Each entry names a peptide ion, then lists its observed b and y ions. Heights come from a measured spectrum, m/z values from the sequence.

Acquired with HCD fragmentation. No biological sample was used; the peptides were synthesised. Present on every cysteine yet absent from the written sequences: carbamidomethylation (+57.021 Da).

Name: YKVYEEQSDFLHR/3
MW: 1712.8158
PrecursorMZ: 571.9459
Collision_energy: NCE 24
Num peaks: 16
175.119 13 y(1)
286.669 5 y(4)++
292.166 31 b(2)
312.178 12 y(2)
387.698 9 y(6)++
391.234 11 b(3)
425.262 7 y(3)
580.770 11 y(9)++
662.302 29 y(10)++
683.340 5 b(5)
687.357 9 y(5)
711.836 100 y(11)++
774.389 24 y(6)
775.884 5 y(12)++
812.383 6 b(6)
1160.533 5 y(9)

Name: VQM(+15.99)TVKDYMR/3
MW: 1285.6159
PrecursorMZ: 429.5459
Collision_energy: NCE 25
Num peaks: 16
175.119 20 y(1)
228.134 15 b(2)
306.159 3 y(2)
352.194 1 b(6)++
356.676 6 y(5)++
375.170 1 b(3)
406.210 4 y(6)++
456.734 8 y(7)++
469.223 14 y(3)
476.217 2 b(4)
530.252 100 y(8)++
584.250 21 y(4)
594.281 99 y(9)++
712.345 13 y(5)
811.413 3 y(6)
912.461 3 y(7)

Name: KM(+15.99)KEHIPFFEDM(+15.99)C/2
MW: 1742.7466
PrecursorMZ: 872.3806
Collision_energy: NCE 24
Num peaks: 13
179.048 29 y(1)
326.084 20 y(2)
441.111 10 y(3)
670.334 7 b(5)
709.842 7 b(11)++
717.222 11 y(5)
783.418 100 b(6)
961.343 94 y(7)
1027.539 9 b(8)
1074.427 6 y(8)
1174.608 8 b(9)
1303.650 9 b(10)
1418.677 9 b(11)

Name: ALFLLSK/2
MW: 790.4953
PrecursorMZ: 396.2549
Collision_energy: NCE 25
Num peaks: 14
147.113 4 y(1)
185.128 30 b(2)
230.660 1 y(4)++
234.145 21 y(2)
304.194 6 y(5)++
332.197 4 b(3)
347.229 23 y(3)
360.736 4 y(6)++
445.281 1 b(4)
460.313 20 y(4)
558.365 1 b(5)
607.381 100 y(5)
645.397 1 b(6)
720.465 6 y(6)

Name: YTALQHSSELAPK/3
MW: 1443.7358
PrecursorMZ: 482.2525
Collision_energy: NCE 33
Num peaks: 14
147.113 39 y(1)
244.166 100 y(2)
265.118 22 b(2)
315.203 11 y(3)
428.287 7 y(4)
434.730 24 y(8)++
498.759 7 y(9)++
555.301 21 y(10)++
590.820 44 y(11)++
641.344 41 y(12)++
644.361 11 y(6)
731.393 23 y(7)
868.452 31 y(8)
996.511 7 y(9)

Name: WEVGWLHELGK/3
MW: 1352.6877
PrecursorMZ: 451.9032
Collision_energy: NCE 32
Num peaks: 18
147.113 24 y(1)
204.134 46 y(2)
292.164 27 y(5)++
316.129 23 b(2)
317.218 36 y(3)
348.706 18 y(6)++
415.198 1 b(3)
441.745 18 y(7)++
470.256 57 y(8)++
472.219 3 b(4)
519.246 1 b(8)++
519.790 24 y(9)++
583.320 100 y(5)
584.311 26 y(10)++
604.298 1 b(10)++
696.404 71 y(6)
882.483 10 y(7)
939.505 47 y(8)

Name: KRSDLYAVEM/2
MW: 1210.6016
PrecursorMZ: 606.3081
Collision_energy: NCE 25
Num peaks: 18
150.058 17 y(1)
279.101 27 y(2)
285.203 1 b(2)
378.169 9 y(3)
382.208 2 b(6)++
417.727 26 b(7)++
449.206 2 y(4)
467.261 58 b(8)++
487.262 5 b(4)
531.783 100 b(9)++
600.346 6 b(5)
612.270 1 y(5)
725.354 1 y(6)
763.410 15 b(6)
834.447 40 b(7)
933.515 84 b(8)
1062.558 16 b(9)
1083.514 1 y(9)

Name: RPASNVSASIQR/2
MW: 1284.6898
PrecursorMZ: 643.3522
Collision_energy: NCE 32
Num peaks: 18
175.119 73 y(1)
254.161 4 b(2)
303.178 6 y(2)
435.725 12 b(9)++
503.294 6 y(4)
565.302 14 y(11)++
625.342 16 b(6)
661.363 14 y(6)
712.374 5 b(7)
760.431 6 y(7)
783.411 13 b(8)
870.443 25 b(9)
874.474 6 y(8)
961.506 14 y(9)
983.527 40 b(10)
1032.543 15 y(10)
1111.585 50 b(11)
1129.596 100 y(11)

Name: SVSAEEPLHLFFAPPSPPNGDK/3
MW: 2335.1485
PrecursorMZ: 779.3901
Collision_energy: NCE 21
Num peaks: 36
187.108 26 b(2)
274.140 6 b(3)
345.177 4 b(4)
406.201 1 y(8)++
454.727 100 y(9)++
474.219 3 b(5)
490.246 9 y(10)++
530.257 1 y(5)
532.275 2 b(10)++
563.780 1 y(11)++
603.262 3 b(6)
605.809 5 b(11)++
627.310 12 y(6)
637.314 1 y(12)++
679.343 9 b(12)++
714.342 1 y(7)
714.862 22 b(13)++
762.386 3 y(14)++
763.388 9 b(14)++
811.394 16 y(8)
813.399 1 b(8)
855.430 5 b(16)++
867.454 13 y(16)++
908.447 50 y(9)
931.975 9 y(17)++
979.484 8 y(10)
996.497 23 y(18)++
1032.015 12 y(19)++
1063.542 2 b(10)
1075.531 75 y(20)++
1126.553 5 y(11)
1210.610 4 b(11)
1273.621 2 y(12)
1357.679 4 b(12)
1386.705 1 y(13)
1428.716 23 b(13)

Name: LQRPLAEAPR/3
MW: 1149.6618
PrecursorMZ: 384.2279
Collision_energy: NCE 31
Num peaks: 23
136.589 3 y(2)++
172.108 1 y(3)++
175.119 18 y(1)
199.629 4 b(3)++
242.150 3 b(2)
248.156 1 b(4)++
272.172 19 y(2)
304.698 2 b(5)++
340.216 1 b(6)++
343.209 36 y(3)
377.216 5 y(7)++
398.251 11 b(3)
404.737 1 b(7)++
455.267 35 y(8)++
472.251 29 y(4)
495.304 5 b(4)
519.296 100 y(9)++
543.289 27 y(5)
608.388 9 b(5)
656.373 6 y(6)
679.425 6 b(6)
753.425 31 y(7)
808.468 3 b(7)

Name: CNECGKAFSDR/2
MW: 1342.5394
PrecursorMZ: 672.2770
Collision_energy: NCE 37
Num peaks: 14
175.119 89 y(1)
275.081 72 b(2)
377.178 28 y(3)
390.704 7 y(7)++
404.123 55 b(3)
470.719 11 y(8)++
524.246 66 y(4)
535.240 10 y(9)++
592.262 8 y(10)++
595.283 100 y(5)
723.378 12 y(6)
780.400 76 y(7)
940.431 85 y(8)
1069.473 52 y(9)